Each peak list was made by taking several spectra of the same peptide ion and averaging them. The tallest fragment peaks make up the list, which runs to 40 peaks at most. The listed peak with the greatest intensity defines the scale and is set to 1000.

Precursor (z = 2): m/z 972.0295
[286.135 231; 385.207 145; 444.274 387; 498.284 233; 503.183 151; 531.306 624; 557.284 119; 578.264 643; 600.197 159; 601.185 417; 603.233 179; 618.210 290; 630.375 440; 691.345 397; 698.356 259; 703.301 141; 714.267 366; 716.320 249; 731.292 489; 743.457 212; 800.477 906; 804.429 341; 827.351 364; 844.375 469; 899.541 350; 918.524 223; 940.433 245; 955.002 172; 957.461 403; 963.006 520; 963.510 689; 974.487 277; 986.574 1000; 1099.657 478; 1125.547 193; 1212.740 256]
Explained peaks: internal-SPVT (385.207); y4 (444.274); b4 (503.183); y5 (531.306); b5-H2O (600.197); b5-NH3 (601.185); b5 (618.210); y6 (630.375); a6 (703.301); b6-NH3 (714.267); b6 (731.292); y7 (743.457); y8 (800.477); b7-NH3 (827.351); b7 (844.375); y9 (899.541); b8-NH3 (940.433); b8 (957.461); precursor-H2O++ (963.006); precursor-NH3++ (963.510); y10 (986.574); y11 (1099.657); b10-H2O (1125.547); y12 (1212.740)
First choice: QDMQDLLLSVGIVSPVTK
Match confidence: 99%
Close rivals: -
PTMs: none | Theoretical neutral mass: 1942.0445 Da | Intensity explained: 74% | Bonds covered: 11 of 17 | Stretches of unproven order: Q1-Q4, P15-K18

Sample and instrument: The sample was taken from Zea mays. MS2 fragmentation method: CID.